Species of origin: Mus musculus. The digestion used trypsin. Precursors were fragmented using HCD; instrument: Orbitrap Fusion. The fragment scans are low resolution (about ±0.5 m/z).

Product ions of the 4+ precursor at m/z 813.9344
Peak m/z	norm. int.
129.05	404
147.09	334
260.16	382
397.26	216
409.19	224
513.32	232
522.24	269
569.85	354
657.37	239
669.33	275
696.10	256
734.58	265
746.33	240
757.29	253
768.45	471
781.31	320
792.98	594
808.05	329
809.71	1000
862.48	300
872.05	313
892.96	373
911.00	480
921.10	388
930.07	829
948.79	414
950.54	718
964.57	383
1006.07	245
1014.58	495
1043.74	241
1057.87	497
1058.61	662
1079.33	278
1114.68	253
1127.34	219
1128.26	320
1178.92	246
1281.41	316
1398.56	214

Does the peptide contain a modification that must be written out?
No, none.

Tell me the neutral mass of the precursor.
Neutral mass = 4 × (m/z − 1.00728) = 3251.708 Da.

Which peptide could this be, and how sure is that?
LASHIFVKEISQDSLAARDGNIQEGDVVLK
Match probability: 99%

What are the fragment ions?
129.05 is y_1-H2O | 147.09 is y_1 | 260.16 is y_2 | 409.19 is b_4 | 513.32 is b_9++ | 522.24 is b_5 | 569.85 is b_10++ | 669.33 is b_6 | 757.29 is y_14++ | 768.45 is b_7 | 792.98 is y_15++ | 809.71 is p-H2O++++ | 892.96 is y_17++ | 948.79 is y_26+++ | 950.54 is y_18++ | 1014.58 is y_19++ | 1057.87 is y_20++ | 1114.68 is y_10 or y_21++ | 1127.34 is b_21++ | 1178.92 is y_22++ | 1398.56 is b_26++

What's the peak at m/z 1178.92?
m/z 1178.92 is labelled y_22++, which refers to the last 22 residues (EISQDSLAARDGNIQEGDVVLK), charge 2+.

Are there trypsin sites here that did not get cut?
2 missed, following K8 and R18.

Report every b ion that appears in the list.
b4, b5, b6, b7, b9, b10, b21 and b26.